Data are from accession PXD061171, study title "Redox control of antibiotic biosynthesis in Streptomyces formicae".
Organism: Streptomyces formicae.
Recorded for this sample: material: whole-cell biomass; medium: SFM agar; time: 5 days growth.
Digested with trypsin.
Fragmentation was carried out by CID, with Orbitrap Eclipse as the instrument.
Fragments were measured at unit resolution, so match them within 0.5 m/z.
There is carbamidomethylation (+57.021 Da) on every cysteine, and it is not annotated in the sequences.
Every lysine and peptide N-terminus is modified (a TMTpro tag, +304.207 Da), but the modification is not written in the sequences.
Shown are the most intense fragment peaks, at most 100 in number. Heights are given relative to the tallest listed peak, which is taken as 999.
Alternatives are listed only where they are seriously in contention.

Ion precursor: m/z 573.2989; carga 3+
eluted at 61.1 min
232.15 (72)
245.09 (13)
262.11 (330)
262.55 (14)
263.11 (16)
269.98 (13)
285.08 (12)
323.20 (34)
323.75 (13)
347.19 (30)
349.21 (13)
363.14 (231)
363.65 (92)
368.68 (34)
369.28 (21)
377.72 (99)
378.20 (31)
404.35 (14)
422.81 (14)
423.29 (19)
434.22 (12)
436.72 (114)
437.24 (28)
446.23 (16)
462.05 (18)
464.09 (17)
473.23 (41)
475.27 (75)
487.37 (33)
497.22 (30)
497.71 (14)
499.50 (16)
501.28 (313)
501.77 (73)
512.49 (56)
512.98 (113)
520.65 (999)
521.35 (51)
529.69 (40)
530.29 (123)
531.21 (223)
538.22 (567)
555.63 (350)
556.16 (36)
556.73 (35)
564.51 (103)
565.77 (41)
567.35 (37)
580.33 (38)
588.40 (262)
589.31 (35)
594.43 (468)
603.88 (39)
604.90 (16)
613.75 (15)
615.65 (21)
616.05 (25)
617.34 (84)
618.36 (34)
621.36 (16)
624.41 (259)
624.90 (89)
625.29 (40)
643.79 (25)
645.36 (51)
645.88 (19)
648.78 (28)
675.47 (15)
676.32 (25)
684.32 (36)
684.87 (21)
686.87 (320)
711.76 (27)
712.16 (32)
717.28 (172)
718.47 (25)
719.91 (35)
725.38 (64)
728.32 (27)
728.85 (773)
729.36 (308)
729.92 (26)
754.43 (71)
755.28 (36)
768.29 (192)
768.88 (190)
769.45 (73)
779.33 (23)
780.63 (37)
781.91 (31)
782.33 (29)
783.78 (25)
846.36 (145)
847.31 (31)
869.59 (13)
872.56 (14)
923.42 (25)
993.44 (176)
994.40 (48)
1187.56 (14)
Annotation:
y2	262.11
b4²⁺	363.14
y10³⁺	377.72
b5²⁺	436.72
b2	475.27
y9²⁺	497.22
b6²⁺	501.28
b7²⁺	530.29
y5	531.21
y10²⁺	565.77
b3	588.40
b3+i	589.31
b8²⁺	594.43
y7	717.28
y7+i	718.47
b4	725.38
b11²⁺	728.85
y8	846.36
y8+i	847.31
y9	993.44
y9+i	994.40
Possible identities:
1) VAIHFEGEPGDSR (confidence 99%)
Theoretical neutral mass: 1716.8756 Da | Matched intensity: 40% | Cleavages seen: 8 of 12 | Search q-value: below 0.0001 | Measured neutral mass: 1716.875 Da